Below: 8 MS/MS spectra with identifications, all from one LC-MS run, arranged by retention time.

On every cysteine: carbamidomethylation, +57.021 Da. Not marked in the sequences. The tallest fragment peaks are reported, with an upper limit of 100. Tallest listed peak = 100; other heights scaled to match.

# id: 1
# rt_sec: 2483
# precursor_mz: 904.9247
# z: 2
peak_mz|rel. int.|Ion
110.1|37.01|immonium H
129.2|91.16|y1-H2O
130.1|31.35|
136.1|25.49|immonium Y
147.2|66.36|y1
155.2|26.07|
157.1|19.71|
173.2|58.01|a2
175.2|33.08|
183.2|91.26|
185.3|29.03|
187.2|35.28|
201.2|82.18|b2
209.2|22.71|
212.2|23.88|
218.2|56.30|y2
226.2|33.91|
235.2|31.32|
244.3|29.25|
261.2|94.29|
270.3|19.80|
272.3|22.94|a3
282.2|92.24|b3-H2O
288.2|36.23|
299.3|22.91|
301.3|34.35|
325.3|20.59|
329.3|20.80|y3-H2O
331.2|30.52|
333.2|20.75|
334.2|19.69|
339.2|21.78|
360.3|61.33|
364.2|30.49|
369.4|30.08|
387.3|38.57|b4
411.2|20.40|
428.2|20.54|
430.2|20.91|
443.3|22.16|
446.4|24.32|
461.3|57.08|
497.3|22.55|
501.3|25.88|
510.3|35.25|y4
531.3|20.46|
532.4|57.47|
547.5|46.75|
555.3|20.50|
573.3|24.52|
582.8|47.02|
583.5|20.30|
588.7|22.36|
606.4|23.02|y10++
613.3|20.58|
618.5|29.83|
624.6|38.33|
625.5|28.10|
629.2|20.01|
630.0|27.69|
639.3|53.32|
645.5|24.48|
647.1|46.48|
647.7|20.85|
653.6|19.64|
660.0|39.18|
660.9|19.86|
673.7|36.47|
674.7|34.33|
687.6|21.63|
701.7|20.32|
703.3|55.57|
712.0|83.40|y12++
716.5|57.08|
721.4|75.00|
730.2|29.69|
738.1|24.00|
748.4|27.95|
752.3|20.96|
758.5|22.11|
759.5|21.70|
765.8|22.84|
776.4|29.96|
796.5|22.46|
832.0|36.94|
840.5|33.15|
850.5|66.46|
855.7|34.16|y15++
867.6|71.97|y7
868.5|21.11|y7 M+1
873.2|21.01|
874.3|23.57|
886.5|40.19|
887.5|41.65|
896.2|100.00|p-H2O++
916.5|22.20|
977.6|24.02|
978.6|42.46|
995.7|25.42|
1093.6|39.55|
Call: VTVSPNSEQGYHYEAK (99%)
Elemental formula: C79H117N21O28 | Stretches of unproven order: V3-S4, P5-N6, S7-Q9, G10-H12, Y13-E14

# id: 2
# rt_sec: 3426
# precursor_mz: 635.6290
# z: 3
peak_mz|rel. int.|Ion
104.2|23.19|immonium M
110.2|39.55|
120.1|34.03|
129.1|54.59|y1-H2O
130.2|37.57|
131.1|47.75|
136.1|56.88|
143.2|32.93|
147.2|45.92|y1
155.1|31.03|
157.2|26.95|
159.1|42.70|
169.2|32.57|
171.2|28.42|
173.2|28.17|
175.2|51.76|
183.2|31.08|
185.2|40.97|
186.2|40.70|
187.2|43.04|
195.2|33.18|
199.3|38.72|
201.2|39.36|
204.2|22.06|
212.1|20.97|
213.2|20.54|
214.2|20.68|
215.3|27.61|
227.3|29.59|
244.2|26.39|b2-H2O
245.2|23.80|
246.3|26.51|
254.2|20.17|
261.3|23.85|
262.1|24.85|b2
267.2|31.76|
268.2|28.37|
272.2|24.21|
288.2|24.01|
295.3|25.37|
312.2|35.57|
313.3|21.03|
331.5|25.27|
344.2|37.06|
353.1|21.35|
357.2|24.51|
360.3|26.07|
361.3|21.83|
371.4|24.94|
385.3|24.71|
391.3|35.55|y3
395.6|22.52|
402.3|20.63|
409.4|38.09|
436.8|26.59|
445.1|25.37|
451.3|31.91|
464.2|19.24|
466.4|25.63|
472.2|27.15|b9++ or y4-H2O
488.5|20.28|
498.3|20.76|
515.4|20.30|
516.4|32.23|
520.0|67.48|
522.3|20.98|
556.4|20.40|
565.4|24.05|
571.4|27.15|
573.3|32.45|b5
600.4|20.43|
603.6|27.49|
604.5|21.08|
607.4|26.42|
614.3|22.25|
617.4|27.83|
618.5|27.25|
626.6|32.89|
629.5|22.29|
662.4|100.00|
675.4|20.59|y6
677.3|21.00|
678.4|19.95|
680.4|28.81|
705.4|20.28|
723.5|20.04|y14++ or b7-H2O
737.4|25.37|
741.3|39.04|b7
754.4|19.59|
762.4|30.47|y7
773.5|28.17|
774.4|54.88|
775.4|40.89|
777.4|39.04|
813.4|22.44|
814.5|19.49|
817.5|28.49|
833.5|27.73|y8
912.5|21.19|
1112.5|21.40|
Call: NM[Oxidation]TPLPAMAEASANVDEK (98%)
Elemental formula: C78H129N21O30S2 | Stretches of unproven order: N1-M2, T3-L5, P6-A7, M8-E10, A13-V15, D16-E17

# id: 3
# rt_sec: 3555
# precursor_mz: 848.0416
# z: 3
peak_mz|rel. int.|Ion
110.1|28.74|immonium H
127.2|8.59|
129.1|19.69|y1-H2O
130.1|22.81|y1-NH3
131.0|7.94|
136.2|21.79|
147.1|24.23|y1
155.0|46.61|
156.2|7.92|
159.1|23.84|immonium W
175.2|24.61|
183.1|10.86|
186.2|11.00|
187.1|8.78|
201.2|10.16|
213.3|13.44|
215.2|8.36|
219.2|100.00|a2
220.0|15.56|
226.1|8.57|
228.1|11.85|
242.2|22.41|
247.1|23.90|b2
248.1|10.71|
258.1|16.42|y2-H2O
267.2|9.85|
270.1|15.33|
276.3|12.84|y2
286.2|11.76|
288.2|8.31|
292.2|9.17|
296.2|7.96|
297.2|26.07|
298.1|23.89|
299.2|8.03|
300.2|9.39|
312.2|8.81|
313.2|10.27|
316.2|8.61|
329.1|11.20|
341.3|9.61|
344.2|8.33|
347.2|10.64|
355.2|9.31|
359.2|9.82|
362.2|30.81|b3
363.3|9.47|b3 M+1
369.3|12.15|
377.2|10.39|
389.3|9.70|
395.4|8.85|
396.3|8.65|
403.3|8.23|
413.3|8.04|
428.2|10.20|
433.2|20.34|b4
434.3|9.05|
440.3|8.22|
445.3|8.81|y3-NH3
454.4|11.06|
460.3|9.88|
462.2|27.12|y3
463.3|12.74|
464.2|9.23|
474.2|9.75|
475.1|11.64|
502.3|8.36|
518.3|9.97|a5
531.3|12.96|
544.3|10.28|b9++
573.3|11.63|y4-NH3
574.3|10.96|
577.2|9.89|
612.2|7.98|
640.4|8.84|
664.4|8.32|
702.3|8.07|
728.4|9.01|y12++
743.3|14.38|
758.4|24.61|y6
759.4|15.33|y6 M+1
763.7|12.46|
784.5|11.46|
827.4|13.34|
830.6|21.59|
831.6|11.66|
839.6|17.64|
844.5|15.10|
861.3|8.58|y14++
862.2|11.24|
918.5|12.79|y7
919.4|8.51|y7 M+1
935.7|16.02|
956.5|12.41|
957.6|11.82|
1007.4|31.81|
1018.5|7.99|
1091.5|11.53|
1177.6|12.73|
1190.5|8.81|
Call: M[Oxidation]VDALQFHEEHGDVCPAQWEK (99%)
Elemental formula: C110H160N30O36S2 | Stretches of unproven order: M1-V2, L5-F7, H8-E9, E10-V14, P16-Q18

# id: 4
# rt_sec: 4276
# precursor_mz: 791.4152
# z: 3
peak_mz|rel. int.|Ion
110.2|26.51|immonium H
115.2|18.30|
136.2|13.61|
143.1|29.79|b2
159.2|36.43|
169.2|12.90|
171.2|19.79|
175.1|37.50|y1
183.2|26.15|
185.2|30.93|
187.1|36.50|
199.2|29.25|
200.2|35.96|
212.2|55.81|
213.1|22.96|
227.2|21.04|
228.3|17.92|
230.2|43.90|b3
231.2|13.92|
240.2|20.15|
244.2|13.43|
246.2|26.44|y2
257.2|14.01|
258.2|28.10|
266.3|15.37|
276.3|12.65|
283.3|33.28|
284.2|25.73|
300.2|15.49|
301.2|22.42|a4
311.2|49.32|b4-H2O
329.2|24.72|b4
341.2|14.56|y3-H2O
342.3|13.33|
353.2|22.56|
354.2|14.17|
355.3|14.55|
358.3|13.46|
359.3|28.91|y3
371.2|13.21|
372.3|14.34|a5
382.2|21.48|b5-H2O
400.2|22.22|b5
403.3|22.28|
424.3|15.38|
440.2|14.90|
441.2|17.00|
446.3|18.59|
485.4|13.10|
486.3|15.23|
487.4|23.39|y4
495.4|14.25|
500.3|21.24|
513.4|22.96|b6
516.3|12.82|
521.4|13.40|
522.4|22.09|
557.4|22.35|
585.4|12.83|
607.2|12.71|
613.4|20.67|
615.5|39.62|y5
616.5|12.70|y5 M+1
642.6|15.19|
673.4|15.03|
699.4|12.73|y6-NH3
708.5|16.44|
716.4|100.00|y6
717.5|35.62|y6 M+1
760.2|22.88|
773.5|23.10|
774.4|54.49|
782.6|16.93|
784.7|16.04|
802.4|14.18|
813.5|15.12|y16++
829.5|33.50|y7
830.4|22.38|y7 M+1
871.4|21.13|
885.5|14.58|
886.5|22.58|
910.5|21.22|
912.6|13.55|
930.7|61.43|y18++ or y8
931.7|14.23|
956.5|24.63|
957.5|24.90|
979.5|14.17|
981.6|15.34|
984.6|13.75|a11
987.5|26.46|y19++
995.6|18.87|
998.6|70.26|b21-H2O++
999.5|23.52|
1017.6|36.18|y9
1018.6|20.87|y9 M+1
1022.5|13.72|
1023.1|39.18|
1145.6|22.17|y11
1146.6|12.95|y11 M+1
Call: AASVALFSGHASQGASTITQQLAR (99%)
Elemental formula: C101H166N32O34 | Stretches of unproven order: F7-S8, G9-Q13, G14-A15, S16-T17

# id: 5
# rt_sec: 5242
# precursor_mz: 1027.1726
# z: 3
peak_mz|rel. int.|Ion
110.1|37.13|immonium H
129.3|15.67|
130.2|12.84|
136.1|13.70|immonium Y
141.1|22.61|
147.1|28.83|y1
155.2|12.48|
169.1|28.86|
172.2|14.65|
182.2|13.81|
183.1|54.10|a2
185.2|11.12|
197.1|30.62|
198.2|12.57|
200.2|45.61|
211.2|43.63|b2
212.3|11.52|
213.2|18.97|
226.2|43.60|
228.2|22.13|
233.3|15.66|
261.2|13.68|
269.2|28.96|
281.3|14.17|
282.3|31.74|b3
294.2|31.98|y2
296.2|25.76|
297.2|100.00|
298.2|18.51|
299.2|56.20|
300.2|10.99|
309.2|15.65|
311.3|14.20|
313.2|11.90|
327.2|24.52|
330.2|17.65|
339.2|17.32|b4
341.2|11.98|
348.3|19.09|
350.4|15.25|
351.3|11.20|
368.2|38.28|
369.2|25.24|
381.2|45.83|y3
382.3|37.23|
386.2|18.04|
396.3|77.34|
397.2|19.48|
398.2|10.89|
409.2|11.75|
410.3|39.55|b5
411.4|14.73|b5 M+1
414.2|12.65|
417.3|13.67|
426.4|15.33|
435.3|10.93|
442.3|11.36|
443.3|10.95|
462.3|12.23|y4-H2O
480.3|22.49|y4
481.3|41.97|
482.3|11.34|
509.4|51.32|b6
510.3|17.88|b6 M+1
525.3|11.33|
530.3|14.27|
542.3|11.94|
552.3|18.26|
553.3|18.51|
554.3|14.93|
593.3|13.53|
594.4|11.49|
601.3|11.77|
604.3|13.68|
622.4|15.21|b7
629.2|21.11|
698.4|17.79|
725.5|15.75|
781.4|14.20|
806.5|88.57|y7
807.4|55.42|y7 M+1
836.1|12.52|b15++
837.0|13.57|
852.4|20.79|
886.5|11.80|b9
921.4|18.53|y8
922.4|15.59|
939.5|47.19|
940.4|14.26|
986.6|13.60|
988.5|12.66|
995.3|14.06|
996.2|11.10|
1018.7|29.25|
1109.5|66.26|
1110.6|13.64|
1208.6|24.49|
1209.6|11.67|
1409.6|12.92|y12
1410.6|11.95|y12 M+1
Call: LPAGAVITYNEQHFEPDIYDPTQVSFK (99%)
Elemental formula: C142H207N33O44 | Stretches of unproven order: L1-P2, T8-Y9, N10-E15, P16-Y19, P21-Q23

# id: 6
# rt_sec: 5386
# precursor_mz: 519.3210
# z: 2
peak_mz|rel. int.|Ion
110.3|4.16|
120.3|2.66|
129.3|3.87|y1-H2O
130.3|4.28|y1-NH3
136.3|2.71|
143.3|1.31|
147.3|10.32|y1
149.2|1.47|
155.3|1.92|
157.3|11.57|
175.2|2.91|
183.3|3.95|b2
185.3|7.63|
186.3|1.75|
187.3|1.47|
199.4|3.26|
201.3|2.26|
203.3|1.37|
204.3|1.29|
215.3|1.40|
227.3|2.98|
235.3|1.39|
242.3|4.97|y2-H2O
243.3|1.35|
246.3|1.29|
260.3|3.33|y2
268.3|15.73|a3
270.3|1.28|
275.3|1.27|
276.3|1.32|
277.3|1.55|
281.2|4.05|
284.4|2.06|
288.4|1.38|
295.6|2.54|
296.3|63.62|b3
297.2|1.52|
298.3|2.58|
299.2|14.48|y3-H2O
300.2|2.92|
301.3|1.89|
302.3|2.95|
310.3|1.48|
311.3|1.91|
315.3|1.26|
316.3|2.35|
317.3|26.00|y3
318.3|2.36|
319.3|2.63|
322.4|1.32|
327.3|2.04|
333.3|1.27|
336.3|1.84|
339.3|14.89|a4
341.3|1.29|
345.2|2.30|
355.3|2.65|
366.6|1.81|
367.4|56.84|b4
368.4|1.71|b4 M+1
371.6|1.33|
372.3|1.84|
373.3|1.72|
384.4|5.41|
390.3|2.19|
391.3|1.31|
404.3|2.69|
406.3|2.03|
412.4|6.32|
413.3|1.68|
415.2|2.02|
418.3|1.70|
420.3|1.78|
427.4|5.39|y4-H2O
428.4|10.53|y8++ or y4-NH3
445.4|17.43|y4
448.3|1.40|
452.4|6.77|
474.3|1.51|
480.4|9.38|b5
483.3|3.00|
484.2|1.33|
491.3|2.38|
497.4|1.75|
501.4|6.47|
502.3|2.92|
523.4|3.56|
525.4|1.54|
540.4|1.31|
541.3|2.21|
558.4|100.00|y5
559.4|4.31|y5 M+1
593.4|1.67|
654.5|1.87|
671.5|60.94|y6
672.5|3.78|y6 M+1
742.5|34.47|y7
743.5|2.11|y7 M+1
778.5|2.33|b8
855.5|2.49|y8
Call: [Gln->pyro-Glu]-QALAILQGLK (99%)
Elemental formula: C48H84N12O13 | Stretches of unproven order: Q1-A2

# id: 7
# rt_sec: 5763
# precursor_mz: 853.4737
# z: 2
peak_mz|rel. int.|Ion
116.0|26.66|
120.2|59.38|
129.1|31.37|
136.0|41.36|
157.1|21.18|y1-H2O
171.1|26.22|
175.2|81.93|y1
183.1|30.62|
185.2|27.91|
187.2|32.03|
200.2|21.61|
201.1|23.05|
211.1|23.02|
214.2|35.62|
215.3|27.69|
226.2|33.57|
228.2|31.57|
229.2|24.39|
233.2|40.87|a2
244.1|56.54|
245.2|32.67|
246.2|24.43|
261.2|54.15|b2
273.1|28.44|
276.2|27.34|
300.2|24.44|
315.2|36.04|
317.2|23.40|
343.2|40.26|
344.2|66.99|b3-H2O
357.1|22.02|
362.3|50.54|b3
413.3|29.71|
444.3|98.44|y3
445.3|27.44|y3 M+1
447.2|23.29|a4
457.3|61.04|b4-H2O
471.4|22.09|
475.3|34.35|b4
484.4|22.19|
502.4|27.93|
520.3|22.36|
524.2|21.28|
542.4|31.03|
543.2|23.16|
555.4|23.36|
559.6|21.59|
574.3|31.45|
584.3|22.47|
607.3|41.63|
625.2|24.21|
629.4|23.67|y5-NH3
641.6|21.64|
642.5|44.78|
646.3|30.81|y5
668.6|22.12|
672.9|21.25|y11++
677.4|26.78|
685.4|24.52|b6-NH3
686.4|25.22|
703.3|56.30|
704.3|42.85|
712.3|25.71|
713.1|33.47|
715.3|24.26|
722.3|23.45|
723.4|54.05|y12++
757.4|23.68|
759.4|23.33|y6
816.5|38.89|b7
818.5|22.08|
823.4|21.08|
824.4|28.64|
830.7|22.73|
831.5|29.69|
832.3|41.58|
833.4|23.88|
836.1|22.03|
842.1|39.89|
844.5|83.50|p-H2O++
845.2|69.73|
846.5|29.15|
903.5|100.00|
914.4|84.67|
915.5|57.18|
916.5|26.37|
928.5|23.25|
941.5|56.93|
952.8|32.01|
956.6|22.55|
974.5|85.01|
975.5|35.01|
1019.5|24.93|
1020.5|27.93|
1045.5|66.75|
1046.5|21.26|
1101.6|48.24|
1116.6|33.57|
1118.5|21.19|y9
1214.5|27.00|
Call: FITIINNMLSDIRR (99%)
Elemental formula: C75H128N22O21S | Stretches of unproven order: F1-I2, S10-D11, I12-R13

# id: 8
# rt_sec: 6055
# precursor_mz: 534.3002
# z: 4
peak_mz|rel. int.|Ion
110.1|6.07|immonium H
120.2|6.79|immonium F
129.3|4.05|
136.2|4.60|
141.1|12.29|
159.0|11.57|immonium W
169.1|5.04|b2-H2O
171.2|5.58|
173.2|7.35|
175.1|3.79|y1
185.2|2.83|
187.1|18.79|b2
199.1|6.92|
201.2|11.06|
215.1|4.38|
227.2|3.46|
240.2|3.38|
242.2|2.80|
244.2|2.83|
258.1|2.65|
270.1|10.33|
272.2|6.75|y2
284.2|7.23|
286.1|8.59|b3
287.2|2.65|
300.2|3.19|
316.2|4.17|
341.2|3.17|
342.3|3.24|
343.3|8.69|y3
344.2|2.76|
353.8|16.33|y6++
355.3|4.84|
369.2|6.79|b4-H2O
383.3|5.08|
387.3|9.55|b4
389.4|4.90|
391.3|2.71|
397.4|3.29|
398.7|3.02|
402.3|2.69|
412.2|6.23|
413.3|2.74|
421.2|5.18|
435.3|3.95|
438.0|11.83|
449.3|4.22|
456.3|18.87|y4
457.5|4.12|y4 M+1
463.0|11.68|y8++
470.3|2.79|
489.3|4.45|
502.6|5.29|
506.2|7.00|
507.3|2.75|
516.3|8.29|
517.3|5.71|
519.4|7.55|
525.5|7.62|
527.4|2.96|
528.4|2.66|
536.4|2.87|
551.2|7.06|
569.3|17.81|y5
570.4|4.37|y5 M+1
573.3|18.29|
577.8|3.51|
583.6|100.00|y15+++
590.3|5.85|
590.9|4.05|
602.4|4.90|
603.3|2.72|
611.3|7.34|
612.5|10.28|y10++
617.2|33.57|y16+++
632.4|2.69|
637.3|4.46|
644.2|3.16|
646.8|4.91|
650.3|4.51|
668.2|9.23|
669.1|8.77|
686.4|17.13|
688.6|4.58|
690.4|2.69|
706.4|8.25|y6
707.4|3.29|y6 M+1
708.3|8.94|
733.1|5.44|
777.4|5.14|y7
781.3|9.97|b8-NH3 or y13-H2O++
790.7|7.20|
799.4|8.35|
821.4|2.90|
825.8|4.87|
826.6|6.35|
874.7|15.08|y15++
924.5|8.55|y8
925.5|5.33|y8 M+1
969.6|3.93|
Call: ADVTPADKLWIFAHLLAPR (99%)
Elemental formula: C101H156N26O25 | Stretches of unproven order: A1-D2, P5-L9, W10-I11

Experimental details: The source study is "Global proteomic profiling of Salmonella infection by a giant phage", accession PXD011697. The analysed material came from Salmonella phage SPN3US. Conditions of this sample: material: cells; medium: M9CA medium with glucose. Protease used: trypsin. Instrument used: Orbitrap Fusion Lumos. The fragment scans are low resolution (about ±0.5 m/z).